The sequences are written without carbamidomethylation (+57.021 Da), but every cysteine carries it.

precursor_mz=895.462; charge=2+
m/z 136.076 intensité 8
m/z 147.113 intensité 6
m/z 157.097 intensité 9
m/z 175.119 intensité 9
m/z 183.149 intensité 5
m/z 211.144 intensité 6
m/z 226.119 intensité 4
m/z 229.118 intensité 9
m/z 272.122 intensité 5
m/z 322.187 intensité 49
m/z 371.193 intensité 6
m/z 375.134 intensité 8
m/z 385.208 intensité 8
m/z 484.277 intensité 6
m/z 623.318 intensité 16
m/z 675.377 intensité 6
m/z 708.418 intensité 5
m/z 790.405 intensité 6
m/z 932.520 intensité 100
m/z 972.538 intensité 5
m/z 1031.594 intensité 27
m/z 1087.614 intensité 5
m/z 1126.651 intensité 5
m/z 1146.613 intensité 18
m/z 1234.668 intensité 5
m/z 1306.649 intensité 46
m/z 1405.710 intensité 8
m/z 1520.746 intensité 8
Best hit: GVLDVCDVPLVSVDFR
Match probability: 0.99
Competing matches: none
Molecular formula: C79H128N20O25S; Calculated monoisotopic mass: 1788.9080 Da; Bond coverage: 10 of 15; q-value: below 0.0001; Protein's organism: Cajanus cajan; Order not shown by the fragments: G1-V2, P9-V11, S12-D14
Fragment matches:
157.097	b2
175.119	y1
183.149	int. PL-CO
211.144	int. PL
229.118	int. LD
322.187	y2
375.134	int. DVC
385.208	b4
484.277	b5
623.318	y5
932.520	y8
1031.594	y9
1146.613	y10
1306.649	y11
1405.710	y12
1520.746	y13

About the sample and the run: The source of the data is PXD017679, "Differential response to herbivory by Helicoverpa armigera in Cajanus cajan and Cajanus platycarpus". The biological material was derived from Cajanus cajan. Recorded for this sample: material: leaf. The sample was digested using trypsin. Spectrometer: Q Exactive HF.